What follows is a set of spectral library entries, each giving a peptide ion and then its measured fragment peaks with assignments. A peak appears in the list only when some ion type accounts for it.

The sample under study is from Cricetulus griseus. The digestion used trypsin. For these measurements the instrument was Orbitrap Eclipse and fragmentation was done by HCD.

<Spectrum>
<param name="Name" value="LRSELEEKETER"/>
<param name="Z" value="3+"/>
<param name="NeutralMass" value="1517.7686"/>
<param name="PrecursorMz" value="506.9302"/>
<mz>175.119 331.678 387.192 405.210 486.267 500.925 534.250 599.350 662.340 694.828 728.405 791.385 829.442 857.442</mz>
<intensity>59 25 33 37 45 56 100 33 27 14 61 26 23 44</intensity>
<annotation>"y1" "y5²⁺" "y3-H2O" "y3" "b4" "precursor-H2O³⁺" "y4" "b5" "y5" "y11-NH3²⁺" "b6" "y6" "a7" "b7"</annotation>
</Spectrum>
Confidence in the match: 99%